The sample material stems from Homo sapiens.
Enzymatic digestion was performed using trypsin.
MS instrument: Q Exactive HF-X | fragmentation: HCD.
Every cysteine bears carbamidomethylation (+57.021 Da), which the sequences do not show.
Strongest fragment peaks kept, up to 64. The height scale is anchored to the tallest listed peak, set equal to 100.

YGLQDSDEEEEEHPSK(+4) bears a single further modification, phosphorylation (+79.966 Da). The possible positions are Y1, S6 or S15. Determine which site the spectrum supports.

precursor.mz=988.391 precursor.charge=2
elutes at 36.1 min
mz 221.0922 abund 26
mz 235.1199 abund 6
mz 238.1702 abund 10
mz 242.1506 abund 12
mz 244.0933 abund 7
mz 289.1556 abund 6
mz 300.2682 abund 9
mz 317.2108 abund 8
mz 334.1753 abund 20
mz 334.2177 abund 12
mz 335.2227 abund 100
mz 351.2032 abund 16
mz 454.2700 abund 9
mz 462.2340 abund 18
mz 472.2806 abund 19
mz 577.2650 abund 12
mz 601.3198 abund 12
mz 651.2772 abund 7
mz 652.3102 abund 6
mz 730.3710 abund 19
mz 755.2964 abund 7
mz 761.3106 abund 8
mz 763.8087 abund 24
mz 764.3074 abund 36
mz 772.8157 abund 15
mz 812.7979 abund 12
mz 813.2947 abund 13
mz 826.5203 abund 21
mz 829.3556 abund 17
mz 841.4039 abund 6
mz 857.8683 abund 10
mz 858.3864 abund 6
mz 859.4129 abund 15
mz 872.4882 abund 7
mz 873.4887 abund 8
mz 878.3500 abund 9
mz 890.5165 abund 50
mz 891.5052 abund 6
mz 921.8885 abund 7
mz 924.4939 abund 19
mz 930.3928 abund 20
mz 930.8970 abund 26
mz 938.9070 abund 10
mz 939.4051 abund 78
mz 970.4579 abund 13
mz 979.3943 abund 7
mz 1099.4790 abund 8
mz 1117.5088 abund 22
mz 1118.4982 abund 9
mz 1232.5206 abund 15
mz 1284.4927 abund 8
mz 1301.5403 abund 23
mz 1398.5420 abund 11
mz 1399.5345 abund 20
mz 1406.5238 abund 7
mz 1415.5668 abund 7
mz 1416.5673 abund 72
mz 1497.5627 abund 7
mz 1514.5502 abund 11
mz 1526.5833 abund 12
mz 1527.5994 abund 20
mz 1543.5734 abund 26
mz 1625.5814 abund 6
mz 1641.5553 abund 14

Judged by b2 at 221.0922, b3 at 334.1753 and y11 at 1399.5345, the fit is to S6 and not to Y1. The ion evidence from y3 at 335.2227, y6 at 730.3710 and y9 at 1117.5088 matches a modified S6 and not a modification on S15. With the modification at S6, the peptide reads YGLQDS(ph)DEEEEEHPSK(+4).

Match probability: 99%
Peak assignments:
221.0922 → b2
235.1199 → int(HP)
238.1702 → y2
242.1506 → int(LQ)
244.0933 → int(QD)
317.2108 → y3-H2O
334.1753 → b3
335.2227 → y3
454.2700 → y4-H2O
462.2340 → b4
472.2806 → y4
577.2650 → b5
601.3198 → y5
651.2772 → y11-H3PO4(2+)
730.3710 → y6
761.3106 → b7-H3PO4
772.8157 → y13-H3PO4(2+)
812.7979 → y13-H2O(2+)
813.2947 → y13-NH3(2+)
829.3556 → y14-H3PO4(2+)
841.4039 → y7-H2O
857.8683 → y15-H3PO4(2+)
859.4129 → y7
878.3500 → y14(2+)
939.4051 → p-H3PO4(2+)
970.4579 → y8-H2O
979.3943 → p-H2O(2+)
1099.4790 → y9-H2O
1117.5088 → y9
1232.5206 → y10
1301.5403 → y11-H3PO4
1399.5345 → y11
1406.5238 → b12-H3PO4
1416.5673 → y12-H3PO4
1514.5502 → y12
1543.5734 → b13-H3PO4
1625.5814 → y13-NH3
1641.5553 → b13